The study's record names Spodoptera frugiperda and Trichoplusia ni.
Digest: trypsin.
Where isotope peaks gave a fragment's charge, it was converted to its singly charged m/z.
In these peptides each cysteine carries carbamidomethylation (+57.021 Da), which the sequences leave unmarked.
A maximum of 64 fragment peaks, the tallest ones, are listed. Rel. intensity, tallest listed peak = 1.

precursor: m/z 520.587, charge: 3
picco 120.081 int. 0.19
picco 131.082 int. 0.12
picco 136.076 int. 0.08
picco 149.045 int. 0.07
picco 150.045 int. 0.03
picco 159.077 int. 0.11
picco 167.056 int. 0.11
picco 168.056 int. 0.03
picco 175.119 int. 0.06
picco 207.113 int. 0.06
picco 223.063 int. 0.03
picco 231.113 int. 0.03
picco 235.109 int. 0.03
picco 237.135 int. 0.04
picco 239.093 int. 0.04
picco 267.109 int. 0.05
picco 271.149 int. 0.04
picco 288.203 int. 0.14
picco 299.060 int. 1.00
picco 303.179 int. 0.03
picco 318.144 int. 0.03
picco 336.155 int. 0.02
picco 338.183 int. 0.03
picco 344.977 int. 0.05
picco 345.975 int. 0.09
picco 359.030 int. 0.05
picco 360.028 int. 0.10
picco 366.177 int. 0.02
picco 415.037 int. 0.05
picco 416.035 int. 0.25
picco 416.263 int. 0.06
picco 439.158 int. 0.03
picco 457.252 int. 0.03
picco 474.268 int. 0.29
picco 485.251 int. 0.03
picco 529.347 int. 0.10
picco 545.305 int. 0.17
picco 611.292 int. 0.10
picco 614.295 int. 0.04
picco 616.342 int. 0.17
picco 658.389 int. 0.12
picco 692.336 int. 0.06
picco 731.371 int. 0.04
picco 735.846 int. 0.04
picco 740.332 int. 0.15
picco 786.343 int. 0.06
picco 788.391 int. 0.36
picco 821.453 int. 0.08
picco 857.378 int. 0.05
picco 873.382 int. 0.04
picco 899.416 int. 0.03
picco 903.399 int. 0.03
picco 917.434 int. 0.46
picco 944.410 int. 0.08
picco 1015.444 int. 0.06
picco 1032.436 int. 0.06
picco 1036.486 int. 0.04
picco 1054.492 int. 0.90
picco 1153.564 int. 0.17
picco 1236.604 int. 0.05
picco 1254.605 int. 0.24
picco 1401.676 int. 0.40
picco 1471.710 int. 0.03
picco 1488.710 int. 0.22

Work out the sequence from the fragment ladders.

Precursor record: m/z 520.587 | charge 3+ | neutral mass 1558.739 Da.

We read the y series from the C-terminus, starting from water plus a proton (19.018):
y1 175.119: +156.101 = R
y2 288.203: +113.084 = L/I
y(n) 474.268: +186.065 = tentatively W, or A + D, or E + G, order unknown
y(n) 545.305: +71.037 = A
y(n) 616.342: +71.037 = A
y(n) 731.371: +115.029 = D
y(n) 788.391: +57.020 = G
y(n) 917.434: +129.043 = E
y(n) 1054.492: +137.058 = H
y(n) 1153.564: +99.072 = V
y(n) 1254.605: +101.041 = T
y(n) 1401.676: +147.071 = F
y(n) 1488.710: +87.034 = S
Last y -> MH+ (whole peptide): 71.04 = A

Stepping through the b ions from the N-terminus, beginning from a proton (1.007):
b2 159.077: +158.070 = tentatively A + S, or G + T, order unknown
b(n) 944.410: +785.333 = an open gap
b(n) 1015.444: +71.034 = A

What the steps support is ASFTVHEGDAA(186.065 Da)LR; they leave the rest open. L = Leu or Ile.

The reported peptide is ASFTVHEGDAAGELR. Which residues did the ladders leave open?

186.065 Da is GE, whose residues add up to 186.064.
Total: 1558.738 Da calculated, 1558.739 Da from the precursor.

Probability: 0.99
Annotation: immonium F = 120.081 | a2 = 131.082 | b2 = 159.077 | y1 = 175.119 | internal SF-CO = 207.113 | internal SF = 235.109 | internal VH = 237.135 | internal HE = 267.109 | y2 = 288.203 | internal SFT-H2O = 318.144 | internal SFT = 336.155 | internal TVH = 338.183 | internal VHE = 366.177 | internal HEGD = 439.158 | y4 = 474.268 | internal FTVH = 485.251 | y5 = 545.305 | y6 = 616.342 | y13-H2O^2 = 692.336 | y7 = 731.371 | y14-H2O^2 = 735.846 | y8 = 788.391 | y9-H2O = 899.416 | y9 = 917.434 | b9 = 944.410 | b10 = 1015.444 | y10-H2O = 1036.486 | y10 = 1054.492 | y11 = 1153.564 | y12-H2O = 1236.604 | y12 = 1254.605 | y13 = 1401.676 | y14 = 1488.710